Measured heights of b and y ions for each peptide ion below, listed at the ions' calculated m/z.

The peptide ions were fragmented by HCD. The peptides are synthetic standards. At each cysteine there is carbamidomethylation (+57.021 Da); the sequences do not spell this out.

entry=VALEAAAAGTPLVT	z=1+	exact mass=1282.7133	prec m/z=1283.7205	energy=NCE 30
171.113=7 <b2>,219.134=7 <y2>,284.197=9 <b3>,332.218=1 <y3>,413.239=16 <b4>,429.271=62 <y4>
484.277=31 <b5>,530.318=12 <y5>,555.314=78 <b6>,626.351=100 <b7>,658.377=4 <y7>,697.388=53 <b8>
729.414=3 <y8>,754.409=29 <b9>,855.457=17 <b10>,952.510=2 <b11>,1065.594=2 <b12>

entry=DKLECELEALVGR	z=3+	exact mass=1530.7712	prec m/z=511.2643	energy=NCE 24
166.108=1 <y3 2+>,175.119=4 <y1>,222.650=8 <y4 2+>,232.140=36 <y2>,244.129=6 <b2>,258.169=7 <y5 2+>
322.690=3 <y6 2+>,323.647=2 <b5 2+>,331.209=75 <y3>,357.213=4 <b3>,379.232=4 <y7 2+>,388.168=13 <b6 2+>
444.293=58 <y4>,444.710=9 <b7 2+>,486.256=14 <b4>,509.232=17 <b8 2+>,515.330=100 <y5>,523.769=4 <y9 2+>
544.750=13 <b9 2+>,601.292=2 <b10 2+>,644.373=74 <y6>,646.286=10 <b5>,757.457=9 <y7>,775.329=63 <b6>
888.413=25 <b7>,1017.456=18 <b8>,1088.493=21 <b9>,1201.577=3 <b10>

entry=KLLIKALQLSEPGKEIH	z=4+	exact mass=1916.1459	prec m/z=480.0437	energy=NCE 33
156.077=66 <y1>,195.111=3 <y5 3+>,242.186=9 <b2>,263.653=2 <y4 2+>,269.161=17 <y2>,292.164=1 <y5 2+>
334.247=2 <b6 2+>,340.690=100 <y6 2+>,355.270=6 <b3>,398.203=7 <y3>,448.727=4 <y8 2+>,454.818=1 <b8 2+>
468.354=6 <b4>,483.940=4 <y13 3+>,505.269=6 <y9 2+>,521.635=2 <y14 3+>,526.298=7 <y4>,559.330=4 <y15 3+>
569.299=3 <y10 2+>,583.320=10 <y5>,597.024=4 <y16 3+>,619.398=1 <b11 2+>,625.841=2 <y11 2+>,661.359=3 <y12 2+>
680.373=24 <y6>,725.407=6 <y13 2+>,781.949=2 <y14 2+>,809.415=2 <y7>,896.447=5 <y8>,1009.531=2 <y9>

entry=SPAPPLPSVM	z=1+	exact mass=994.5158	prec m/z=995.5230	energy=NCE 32
185.092=6 <b2>,249.127=2 <y2>,256.129=6 <b3>,353.182=6 <b4>,433.212=20 <y4>,450.235=4 <b5>
546.296=2 <y5>,563.319=22 <b6>,643.348=5 <y6>,660.372=2 <b7>,740.401=100 <y7>,747.404=2 <b8>
811.438=2 <y8>,846.472=4 <b9>

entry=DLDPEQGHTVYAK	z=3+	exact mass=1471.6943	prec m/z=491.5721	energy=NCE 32
147.113=22 <y1>,218.150=21 <y2>,229.118=48 <b2>,344.145=10 <b3>,359.698=2 <y6 2+>,381.213=22 <y3>
388.208=2 <y7 2+>,452.238=7 <y8 2+>,480.282=7 <y4>,516.759=9 <y9 2+>,565.285=100 <y10 2+>,581.329=13 <y5>
622.799=24 <y11 2+>,718.388=7 <y6>,775.410=26 <y7>,903.468=18 <y8>,1032.511=11 <y9>

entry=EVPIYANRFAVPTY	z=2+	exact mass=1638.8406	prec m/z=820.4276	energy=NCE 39
182.081=26 <y1>,229.118=27 <b2>,283.129=100 <y2>,326.171=11 <b3>,380.182=98 <y3>,439.255=7 <b4>
479.250=4 <y4>,602.318=2 <b5>,673.356=3 <b6>,853.457=3 <y7>,943.500=10 <b8>,967.500=9 <y8>
1038.537=26 <y9>,1090.568=8 <b9>,1161.605=20 <b10>,1201.600=44 <y10>,1260.674=9 <b11>,1314.684=9 <y11>
1411.737=20 <y12>

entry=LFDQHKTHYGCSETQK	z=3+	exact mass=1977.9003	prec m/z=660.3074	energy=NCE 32
147.113=48 <y1>,261.160=29 <b2>,275.171=11 <y2>,376.219=22 <y3>,486.708=13 <y8 2+>,504.245=28 <b4>
555.238=18 <y9 2+>,585.788=18 <b9 2+>,592.294=22 <y5>,605.761=16 <y10 2+>,614.299=17 <b10 2+>,641.304=14 <b5>
669.809=30 <y11 2+>,694.314=10 <b11 2+>,738.338=57 <y12 2+>,752.324=15 <y6>,802.368=42 <y13 2+>,809.346=70 <y7>
852.875=16 <b14 2+>,859.881=100 <y14 2+>,916.905=9 <b15 2+>,933.415=41 <y15 2+>,972.409=60 <y8>,1109.468=12 <y9>
1210.516=27 <y10>,1338.611=8 <y11>

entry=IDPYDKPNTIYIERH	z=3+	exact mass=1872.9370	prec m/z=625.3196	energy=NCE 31
156.077=25 <y1>,229.118=43 <b2>,277.656=3 <y4 2+>,312.178=8 <y2>,359.188=13 <y5 2+>,415.730=3 <y6 2+>
441.220=16 <y3>,554.305=27 <y4>,571.801=12 <y9 2+>,635.849=21 <y10 2+>,693.362=23 <y11 2+>,717.368=90 <y5>
774.894=36 <y12 2+>,823.420=100 <y13 2+>,830.452=9 <y6>,880.934=16 <y14 2+>,931.500=4 <y7>,1044.500=3 <b9>
1045.542=4 <y8>,1142.595=39 <y9>,1270.690=1 <y10>,1385.717=3 <y11>

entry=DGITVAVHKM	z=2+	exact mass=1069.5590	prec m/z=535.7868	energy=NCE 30
150.058=11 <y1>,173.056=6 <b2>,278.153=17 <y2>,286.140=23 <b3>,387.187=18 <b4>,393.221=20 <y7 2+>
415.212=30 <y3>,449.763=10 <y8 2+>,461.261=2 <b9 2+>,478.273=10 <y9 2+>,514.281=13 <y4>,557.293=4 <b6>
585.318=53 <y5>,684.386=33 <y6>,785.434=100 <y7>,793.420=4 <b8>,898.518=2 <y8>

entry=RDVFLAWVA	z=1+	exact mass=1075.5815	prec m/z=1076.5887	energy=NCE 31
272.135=52 <b2>,371.204=38 <b3>,518.272=36 <b4>,631.356=52 <b5>,702.393=54 <b6>,888.473=77 <b7>
987.541=100 <b8>